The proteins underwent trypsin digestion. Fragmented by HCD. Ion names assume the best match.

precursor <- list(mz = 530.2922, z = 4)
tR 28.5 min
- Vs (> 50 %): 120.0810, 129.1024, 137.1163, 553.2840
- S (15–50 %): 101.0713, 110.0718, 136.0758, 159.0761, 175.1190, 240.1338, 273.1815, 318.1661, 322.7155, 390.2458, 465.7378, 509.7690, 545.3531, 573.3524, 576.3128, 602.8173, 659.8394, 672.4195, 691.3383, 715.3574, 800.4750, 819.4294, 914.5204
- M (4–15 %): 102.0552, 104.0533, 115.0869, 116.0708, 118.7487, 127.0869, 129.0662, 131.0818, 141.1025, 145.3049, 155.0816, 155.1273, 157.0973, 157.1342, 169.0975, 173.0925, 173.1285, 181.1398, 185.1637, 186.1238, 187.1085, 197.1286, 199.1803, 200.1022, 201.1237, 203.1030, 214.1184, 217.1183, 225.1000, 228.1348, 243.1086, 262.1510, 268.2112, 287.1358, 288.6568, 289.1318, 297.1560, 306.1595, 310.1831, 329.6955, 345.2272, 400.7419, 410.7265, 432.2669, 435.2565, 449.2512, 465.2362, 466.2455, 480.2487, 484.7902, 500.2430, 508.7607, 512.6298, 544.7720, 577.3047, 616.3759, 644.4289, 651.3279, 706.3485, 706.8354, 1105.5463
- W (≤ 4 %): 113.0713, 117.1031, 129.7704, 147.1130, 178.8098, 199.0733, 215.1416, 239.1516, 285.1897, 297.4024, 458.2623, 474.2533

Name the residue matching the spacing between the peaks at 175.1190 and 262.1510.
Here the gap is 87.0320, a match for serine (S) with its residue mass of 87.0320.

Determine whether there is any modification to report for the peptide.
Nope.

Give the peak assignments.
Q immonium 101.0713, E immonium 102.0552, F immonium 120.0810, int SA-CO 131.0818, int SA 159.0761, int VS-H2O 169.0975, y1 175.1190, int NV-CO 186.1238, int VS 187.1085, int AQ 200.1022, int NV 214.1184, int VQ 228.1348, int QN 243.1086, y2 262.1510, int SAQ 287.1358, y5++ 288.6568, b3-NH3 310.1831, y3 390.2458, b7++ 400.7419, b8-NH3++ 449.2512, y8-NH3++ 465.7378, y8++ 474.2533, y9++ 509.7690, y10-NH3++ 544.7720, a5 545.3531, y10++ 553.2840, b5 573.3524, y5 576.3128, y11++ 602.8173, a6 644.4289, y12-NH3++ 651.3279, y12++ 659.8394, b6 672.4195, y6 691.3383, y13-NH3++ 715.3574, b7 800.4750, y7 819.4294, b8 914.5204

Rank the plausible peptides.
IGRFVVQNVSAQKDGEKSR
Certainty: near certain
Close rivals: none close

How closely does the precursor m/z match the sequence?
That is an error of +2.6 ppm, since the calculated m/z is 530.2908.

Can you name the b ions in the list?
b5, b6, b7 and b8.